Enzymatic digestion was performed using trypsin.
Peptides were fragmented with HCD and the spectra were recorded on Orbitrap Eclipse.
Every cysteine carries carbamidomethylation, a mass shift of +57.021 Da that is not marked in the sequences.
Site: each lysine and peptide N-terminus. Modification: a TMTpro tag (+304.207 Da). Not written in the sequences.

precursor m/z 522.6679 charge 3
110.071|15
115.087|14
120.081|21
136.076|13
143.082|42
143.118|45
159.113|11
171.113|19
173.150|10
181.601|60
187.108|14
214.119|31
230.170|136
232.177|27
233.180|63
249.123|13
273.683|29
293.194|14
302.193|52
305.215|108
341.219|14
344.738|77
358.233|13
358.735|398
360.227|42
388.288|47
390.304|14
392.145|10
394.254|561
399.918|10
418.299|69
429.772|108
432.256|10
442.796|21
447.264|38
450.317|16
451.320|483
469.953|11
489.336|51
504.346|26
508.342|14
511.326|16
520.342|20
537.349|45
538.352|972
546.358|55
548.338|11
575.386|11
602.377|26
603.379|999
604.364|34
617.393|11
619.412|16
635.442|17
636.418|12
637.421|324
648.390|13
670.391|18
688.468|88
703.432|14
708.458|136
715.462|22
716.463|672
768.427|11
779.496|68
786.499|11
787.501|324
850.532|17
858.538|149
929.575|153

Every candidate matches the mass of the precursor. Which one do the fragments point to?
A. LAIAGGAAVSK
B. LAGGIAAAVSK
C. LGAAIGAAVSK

The answer is B, LAGGIAAAVSK.

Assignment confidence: 99%
Assignments:
AA-CO internal: 115.087
AA internal: 143.082
GI-CO internal: 143.118
VS-CO internal: 159.113
GI internal: 171.113
VS internal: 187.108
AAA internal: 214.119
cleaved tag: 305.215
a1: 390.304
b1: 418.299
y1: 451.320
b2: 489.336
y2-H2O: 520.342
y2: 538.352
b3: 546.358
a4: 575.386
b4: 603.379
y3-H2O: 619.412
y3: 637.421
a5: 688.468
y4: 708.458
b5: 716.463
y5: 779.496
b6: 787.501
y6: 850.532
b7: 858.538
b8: 929.575